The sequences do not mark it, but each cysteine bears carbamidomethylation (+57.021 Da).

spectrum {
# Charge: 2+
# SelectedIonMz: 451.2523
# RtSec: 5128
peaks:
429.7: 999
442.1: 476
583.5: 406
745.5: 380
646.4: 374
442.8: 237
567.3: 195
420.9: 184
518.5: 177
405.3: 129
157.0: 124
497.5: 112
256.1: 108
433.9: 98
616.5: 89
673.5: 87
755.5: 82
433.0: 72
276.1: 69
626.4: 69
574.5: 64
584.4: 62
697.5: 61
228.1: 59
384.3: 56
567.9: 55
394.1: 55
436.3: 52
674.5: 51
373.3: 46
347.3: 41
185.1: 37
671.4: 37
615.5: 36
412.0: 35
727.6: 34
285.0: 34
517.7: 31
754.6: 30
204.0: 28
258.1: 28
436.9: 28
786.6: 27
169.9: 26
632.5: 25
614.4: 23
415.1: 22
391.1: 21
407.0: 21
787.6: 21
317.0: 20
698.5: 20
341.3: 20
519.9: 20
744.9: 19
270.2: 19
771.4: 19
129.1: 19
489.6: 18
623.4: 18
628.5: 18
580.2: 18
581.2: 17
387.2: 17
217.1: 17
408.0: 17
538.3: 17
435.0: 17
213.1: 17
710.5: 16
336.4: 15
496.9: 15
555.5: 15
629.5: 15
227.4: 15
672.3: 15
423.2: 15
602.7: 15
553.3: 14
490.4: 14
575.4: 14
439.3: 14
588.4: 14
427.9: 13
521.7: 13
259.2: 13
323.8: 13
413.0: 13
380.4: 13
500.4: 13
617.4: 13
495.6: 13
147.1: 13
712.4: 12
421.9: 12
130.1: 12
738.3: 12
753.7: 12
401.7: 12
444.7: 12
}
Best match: [Carbamyl]-LVQLEEK
Confidence: 90%
Molecular formula: C39H68N10O14
Calculated mass: 900.4916 Da
Mass error: -1.8 ppm
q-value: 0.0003
From protein: Surfactin synthase subunit 2 (srfAB, Q04747)
Species: Bacillus subtilis
Observed mass: 900.490 Da
Order taken from the database: none
Peaks accounted for: 157.0 = b1+ | 256.1 = b2+ | 276.1 = y2+ | 373.3 = y6++ | 384.3 = b3+ | 405.3 = y3+ | 442.1 = precursor-H2O++ | 497.5 = b4+ | 518.5 = y4+ | 626.4 = b5+ | 646.4 = y5+ | 745.5 = y6+ | 755.5 = b6+

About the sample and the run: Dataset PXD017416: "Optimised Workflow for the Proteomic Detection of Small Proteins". The sample was prepared from Bacillus subtilis subsp. subtilis str. 168. Conditions of this sample: strain: 168 trp+; material: cells; extract: Lys-C digest; method: LTQ Orbitrap Elite, CID. The peptide ions were fragmented by CID. Low-resolution MS/MS; allow 0.5 m/z on fragment masses.